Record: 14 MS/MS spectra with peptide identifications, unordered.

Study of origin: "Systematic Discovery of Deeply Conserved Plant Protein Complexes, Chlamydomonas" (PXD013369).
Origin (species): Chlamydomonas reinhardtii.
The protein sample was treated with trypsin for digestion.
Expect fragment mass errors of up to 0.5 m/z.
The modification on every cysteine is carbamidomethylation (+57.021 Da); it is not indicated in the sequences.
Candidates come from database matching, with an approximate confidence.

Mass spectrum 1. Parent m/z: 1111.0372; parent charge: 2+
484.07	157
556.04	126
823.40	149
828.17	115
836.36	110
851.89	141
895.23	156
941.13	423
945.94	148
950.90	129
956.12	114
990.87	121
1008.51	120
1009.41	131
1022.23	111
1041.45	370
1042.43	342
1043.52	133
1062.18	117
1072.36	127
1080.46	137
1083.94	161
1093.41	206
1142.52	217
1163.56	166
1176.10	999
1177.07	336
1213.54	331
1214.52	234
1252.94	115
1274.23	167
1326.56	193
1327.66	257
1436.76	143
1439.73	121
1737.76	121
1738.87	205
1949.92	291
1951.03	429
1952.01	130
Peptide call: VPNPSTADIIATPSEEDPDPR
How sure: probable, 90%
Could also be: nothing close
Modified residues: none; Precursor neutral mass: 2220.060 Da
Fragment annotation: 956.12 y18^2+ | 1008.51 b10 | 1041.45 y9 | 1142.52 y10 | 1163.56 b12-NH3 | 1213.54 y11 | 1214.52 y11 M+1 | 1326.56 y12 | 1439.73 y13 | 1737.76 b17 | 1949.92 b19 | 1951.03 b19 M+1

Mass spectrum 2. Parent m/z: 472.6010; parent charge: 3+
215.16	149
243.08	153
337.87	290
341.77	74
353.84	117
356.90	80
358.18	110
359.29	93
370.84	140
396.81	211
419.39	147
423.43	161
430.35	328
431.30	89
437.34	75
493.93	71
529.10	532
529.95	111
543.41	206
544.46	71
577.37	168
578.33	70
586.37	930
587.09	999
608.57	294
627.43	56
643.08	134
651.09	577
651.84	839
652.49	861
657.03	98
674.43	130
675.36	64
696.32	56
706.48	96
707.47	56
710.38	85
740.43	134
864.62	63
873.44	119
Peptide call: ISDHVSAYLAIVK
How sure: secure, 99%
Could also be: nothing close
Modified residues: none; Precursor neutral mass: 1414.781 Da
Fragment annotation: 353.84 y6^2+ | 430.35 y4 | 431.30 y4 M+1 | 437.34 b8^2+ | 493.93 b9^2+ | 529.10 b10^2+ | 543.41 y5 | 544.46 y5 M+1 | 608.57 y11^2+ | 643.08 y12-H2O^2+ | 651.84 y12^2+ | 706.48 y6 | 707.47 y6 M+1 | 710.38 b7 | 864.62 y8 | 873.44 b8

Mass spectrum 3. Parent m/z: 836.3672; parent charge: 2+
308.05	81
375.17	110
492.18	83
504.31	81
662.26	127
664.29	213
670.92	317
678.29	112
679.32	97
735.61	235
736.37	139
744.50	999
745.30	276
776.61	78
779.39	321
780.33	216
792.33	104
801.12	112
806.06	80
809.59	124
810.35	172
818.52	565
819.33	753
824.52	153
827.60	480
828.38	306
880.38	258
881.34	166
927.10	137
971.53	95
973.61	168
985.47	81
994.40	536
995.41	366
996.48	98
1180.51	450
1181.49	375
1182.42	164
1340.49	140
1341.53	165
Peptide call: IAFCWNTDCESLR
How sure: secure, 99%
Could also be: nothing close
Modified residues: only the fixed ones; Precursor neutral mass: 1670.720 Da
Fragment annotation: 375.17 y3 | 492.18 b4 | 504.31 y4 | 664.29 y5 | 670.92 y10^2+ | 678.29 b5 | 744.50 y11^2+ | 779.39 y6 | 792.33 b6 | 827.60 p-H2O^2+ | 880.38 y7 | 881.34 y7 M+1 | 994.40 y8 | 995.41 y8 M+1 | 1180.51 y9 | 1181.49 y9 M+1 | 1340.49 y10

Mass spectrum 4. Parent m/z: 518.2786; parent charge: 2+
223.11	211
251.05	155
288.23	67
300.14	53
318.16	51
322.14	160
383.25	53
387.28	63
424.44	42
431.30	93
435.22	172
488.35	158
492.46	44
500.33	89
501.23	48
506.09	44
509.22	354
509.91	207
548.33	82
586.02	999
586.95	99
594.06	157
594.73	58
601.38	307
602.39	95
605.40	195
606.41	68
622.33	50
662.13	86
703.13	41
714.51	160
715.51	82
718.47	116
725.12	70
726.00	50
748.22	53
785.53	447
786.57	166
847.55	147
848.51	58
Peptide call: STELSMVIR
How sure: secure, 99%
Could also be: nothing close
Modified residues: none; Precursor neutral mass: 1034.543 Da
Fragment annotation: 288.23 y2 | 300.14 b3-H2O | 318.16 b3 | 387.28 y3 | 424.44 y7^2+ | 431.30 b4 | 500.33 b5-H2O | 509.22 p-H2O^2+ | 605.40 y5 | 606.41 y5 M+1 | 718.47 y6 | 748.22 b7 | 847.55 y7 | 848.51 y7 M+1

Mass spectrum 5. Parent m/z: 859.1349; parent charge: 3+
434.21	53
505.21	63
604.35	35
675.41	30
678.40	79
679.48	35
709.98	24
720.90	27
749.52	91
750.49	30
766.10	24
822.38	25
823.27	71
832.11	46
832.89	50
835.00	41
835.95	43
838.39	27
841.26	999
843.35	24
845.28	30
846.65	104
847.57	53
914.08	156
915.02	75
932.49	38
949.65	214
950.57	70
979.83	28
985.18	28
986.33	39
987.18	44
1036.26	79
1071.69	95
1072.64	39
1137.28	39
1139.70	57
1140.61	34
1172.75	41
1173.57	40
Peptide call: ALLPVLAAPSPSGDQLLQEAVAMAGR
How sure: probable, 90%
Could also be: nothing close
Modified residues: none; Precursor neutral mass: 2574.383 Da
Fragment annotation: 434.21 y4 | 505.21 y5 | 604.35 y6 | 675.41 y7 | 678.40 b7 | 679.48 b7 M+1 | 749.52 b8 | 750.49 b8 M+1 | 766.10 b16^2+ | 846.65 b9 | 847.57 b9 M+1 | 914.08 y18^2+ | 932.49 y9 | 949.65 y19^2+ | 985.18 y20^2+ | 1036.26 b21^2+ | 1071.69 b22^2+ | 1137.28 b23^2+ | 1139.70 y23^2+ | 1172.75 b24^2+

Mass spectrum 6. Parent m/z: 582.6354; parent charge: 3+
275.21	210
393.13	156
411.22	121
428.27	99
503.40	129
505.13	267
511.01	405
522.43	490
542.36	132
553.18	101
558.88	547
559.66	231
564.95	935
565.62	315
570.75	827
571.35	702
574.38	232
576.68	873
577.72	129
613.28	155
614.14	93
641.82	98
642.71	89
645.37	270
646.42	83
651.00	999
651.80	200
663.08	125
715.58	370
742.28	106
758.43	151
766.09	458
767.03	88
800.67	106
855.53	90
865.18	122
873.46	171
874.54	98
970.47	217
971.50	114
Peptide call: QSTEEQGLDLAAVEKK
How sure: secure, 99%
Could also be: nothing close
Modified residues: none; Precursor neutral mass: 1744.884 Da
Fragment annotation: 275.21 y2 | 503.40 y4 | 511.01 y14^3+ | 522.43 y10^2+ | 542.36 b10-H2O^2+ | 574.38 y5 | 576.68 p-H2O^3+ | 613.28 b12-H2O^2+ | 641.82 y12-H2O^2+ | 645.37 y6 | 646.42 y6 M+1 | 651.00 y12^2+ | 715.58 y13^2+ | 742.28 b7-H2O | 758.43 y7 | 766.09 y14^2+ | 800.67 b15^2+ or y15-H2O^2+ | 873.46 y8 or b8

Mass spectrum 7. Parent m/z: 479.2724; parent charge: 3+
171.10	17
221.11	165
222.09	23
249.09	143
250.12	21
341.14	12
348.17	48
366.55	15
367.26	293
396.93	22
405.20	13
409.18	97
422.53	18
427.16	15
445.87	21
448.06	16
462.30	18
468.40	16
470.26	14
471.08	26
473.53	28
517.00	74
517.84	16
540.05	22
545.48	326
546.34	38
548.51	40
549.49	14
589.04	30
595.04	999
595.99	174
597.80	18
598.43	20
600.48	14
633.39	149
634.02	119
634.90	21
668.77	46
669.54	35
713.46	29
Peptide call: VAAVQGLGISEHVR
How sure: probable, 90%
Could also be: nothing close
Modified residues: none; Precursor neutral mass: 1434.795 Da
Fragment annotation: 473.53 p-H2O^3+ | 548.51 y10^2+ | 633.39 y12^2+ | 668.77 y13^2+

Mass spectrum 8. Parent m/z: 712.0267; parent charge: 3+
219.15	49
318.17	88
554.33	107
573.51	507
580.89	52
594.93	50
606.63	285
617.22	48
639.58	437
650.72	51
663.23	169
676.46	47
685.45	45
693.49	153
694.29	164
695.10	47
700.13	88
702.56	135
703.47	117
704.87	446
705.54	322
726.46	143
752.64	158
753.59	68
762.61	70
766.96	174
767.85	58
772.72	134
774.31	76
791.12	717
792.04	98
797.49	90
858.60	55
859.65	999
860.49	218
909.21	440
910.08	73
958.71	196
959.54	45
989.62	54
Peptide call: FAVVHGDGPRPNISFFSMR
How sure: secure, 99%
Could also be: nothing close
Modified residues: none; Precursor neutral mass: 2133.058 Da
Fragment annotation: 219.15 b2 | 318.17 b3 | 554.33 b5 | 573.51 y15^3+ | 606.63 y16^3+ | 639.58 y17^3+ | 663.23 y18^3+ | 676.46 y11^2+ | 704.87 y12^2+ | 726.46 b7 | 762.61 y13^2+ | 774.31 y6 | 791.12 y14^2+ | 859.65 y15^2+ | 909.21 y16^2+ | 958.71 y17^2+

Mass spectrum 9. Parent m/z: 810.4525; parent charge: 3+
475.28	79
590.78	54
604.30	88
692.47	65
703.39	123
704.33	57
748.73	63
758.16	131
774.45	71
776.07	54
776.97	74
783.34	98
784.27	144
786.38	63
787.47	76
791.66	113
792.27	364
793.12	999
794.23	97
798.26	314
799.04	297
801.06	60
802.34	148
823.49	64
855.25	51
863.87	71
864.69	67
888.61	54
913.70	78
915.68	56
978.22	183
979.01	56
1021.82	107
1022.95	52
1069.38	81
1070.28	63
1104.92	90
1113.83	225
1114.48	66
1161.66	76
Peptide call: RLALATALQSATADMIVVESLAGK
How sure: probable, 90%
Could also be: nothing close
Modified residues: none; Precursor neutral mass: 2428.336 Da
Fragment annotation: 475.28 y5 | 604.30 y6 | 692.47 b14^2+ | 703.39 y7 | 704.33 y7 M+1 | 758.16 b15^2+ | 802.34 y8 | 913.70 b18^2+ | 915.68 y9 | 978.22 b19^2+ | 1021.82 b20^2+ | 1104.92 b22-H2O^2+ or b22-NH3^2+ | 1113.83 b22^2+ | 1161.66 y11

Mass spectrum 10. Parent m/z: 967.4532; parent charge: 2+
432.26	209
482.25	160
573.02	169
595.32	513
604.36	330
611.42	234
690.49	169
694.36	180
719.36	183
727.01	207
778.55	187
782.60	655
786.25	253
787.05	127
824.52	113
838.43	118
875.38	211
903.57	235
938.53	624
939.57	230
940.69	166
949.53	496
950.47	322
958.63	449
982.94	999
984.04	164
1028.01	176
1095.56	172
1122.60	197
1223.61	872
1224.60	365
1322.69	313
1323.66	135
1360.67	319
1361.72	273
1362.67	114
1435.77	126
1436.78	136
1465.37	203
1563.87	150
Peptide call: QGQGQLVTCSGVDGDGSLR
How sure: secure, 99%
Could also be: nothing close
Modified residues: only the fixed ones; Precursor neutral mass: 1932.892 Da
Fragment annotation: 432.26 y4 | 482.25 b5-NH3 | 595.32 b6-NH3 | 604.36 y6 | 694.36 b7-NH3 | 719.36 y7 | 782.60 y15^2+ | 875.38 y9 | 903.57 y18^2+ | 958.63 p-H2O^2+ | 1122.60 y11 | 1223.61 y12 | 1224.60 y12 M+1 | 1322.69 y13 | 1323.66 y13 M+1 | 1435.77 y14 | 1436.78 y14 M+1 | 1563.87 y15

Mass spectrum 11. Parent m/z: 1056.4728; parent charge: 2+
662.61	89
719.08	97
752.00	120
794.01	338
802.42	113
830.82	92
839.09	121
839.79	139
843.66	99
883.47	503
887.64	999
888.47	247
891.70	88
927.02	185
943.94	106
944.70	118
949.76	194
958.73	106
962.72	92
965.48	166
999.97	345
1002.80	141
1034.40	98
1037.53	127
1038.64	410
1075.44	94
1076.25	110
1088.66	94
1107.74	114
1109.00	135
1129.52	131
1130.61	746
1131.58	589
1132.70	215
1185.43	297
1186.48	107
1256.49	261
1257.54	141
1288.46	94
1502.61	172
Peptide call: TSASPANNLAGYYSTCSYGK
How sure: probable, 90%
Could also be: nothing close
Modified residues: only the fixed ones; Precursor neutral mass: 2110.931 Da
Fragment annotation: 802.42 y7 | 883.47 y16^2+ | 927.02 y17^2+ | 962.72 y18^2+ | 965.48 y8 | 1129.52 b12-H2O | 1185.43 y10 | 1186.48 y10 M+1 | 1256.49 y11 | 1257.54 y11 M+1

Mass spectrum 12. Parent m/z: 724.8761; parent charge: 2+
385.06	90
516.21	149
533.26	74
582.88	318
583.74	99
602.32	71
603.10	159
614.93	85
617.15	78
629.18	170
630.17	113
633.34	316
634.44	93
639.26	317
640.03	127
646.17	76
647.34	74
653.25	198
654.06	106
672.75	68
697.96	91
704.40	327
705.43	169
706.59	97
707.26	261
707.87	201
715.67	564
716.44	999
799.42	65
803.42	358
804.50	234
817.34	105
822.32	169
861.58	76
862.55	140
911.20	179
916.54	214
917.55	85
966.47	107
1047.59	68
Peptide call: QSDAMIVAGTLTNK
How sure: probable, 90%
Could also be: nothing close
Modified residues: none; Precursor neutral mass: 1447.738 Da
Fragment annotation: 385.06 b4-NH3 | 516.21 b5-NH3 | 533.26 b5 | 629.18 b6-NH3 | 633.34 y6 | 634.44 y6 M+1 | 646.17 b6 | 704.40 y7 | 705.43 y7 M+1 | 715.67 p-H2O^2+ | 799.42 b8-NH3 | 803.42 y8 | 804.50 y8 M+1 | 916.54 y9 | 917.55 y9 M+1 | 1047.59 y10

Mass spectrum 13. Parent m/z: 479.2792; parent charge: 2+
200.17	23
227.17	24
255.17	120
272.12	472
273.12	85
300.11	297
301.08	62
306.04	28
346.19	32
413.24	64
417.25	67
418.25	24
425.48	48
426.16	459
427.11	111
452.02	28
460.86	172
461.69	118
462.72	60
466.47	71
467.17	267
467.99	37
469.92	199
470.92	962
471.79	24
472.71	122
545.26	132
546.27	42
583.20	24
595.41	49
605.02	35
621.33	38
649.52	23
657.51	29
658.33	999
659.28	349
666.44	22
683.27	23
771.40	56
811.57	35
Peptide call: WILQAAQK
How sure: secure, 99%
Could also be: nothing close
Modified residues: none; Precursor neutral mass: 956.544 Da
Fragment annotation: 272.12 a2 | 300.11 b2 | 346.19 y3 | 413.24 b3 | 417.25 y4 | 418.25 y4 M+1 | 545.26 y5 | 546.27 y5 M+1 | 658.33 y6 | 659.28 y6 M+1 | 683.27 b6 | 771.40 y7

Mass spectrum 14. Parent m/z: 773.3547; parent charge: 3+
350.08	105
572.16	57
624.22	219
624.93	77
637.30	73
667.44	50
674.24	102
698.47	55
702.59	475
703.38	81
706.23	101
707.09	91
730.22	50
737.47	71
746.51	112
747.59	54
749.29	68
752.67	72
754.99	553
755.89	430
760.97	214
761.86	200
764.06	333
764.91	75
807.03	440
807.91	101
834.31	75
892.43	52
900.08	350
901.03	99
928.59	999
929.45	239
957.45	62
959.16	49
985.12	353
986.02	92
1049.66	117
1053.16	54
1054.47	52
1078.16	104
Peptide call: YGELGWAEEEALSGHNDWVR
How sure: probable, 90%
Could also be: nothing close
Modified residues: none; Precursor neutral mass: 2317.042 Da
Fragment annotation: 350.08 b3 | 706.23 b6 | 807.03 y14^2+ | 900.08 y15^2+ | 928.59 y16^2+ | 985.12 y17^2+ | 1049.66 y18^2+ | 1078.16 y19^2+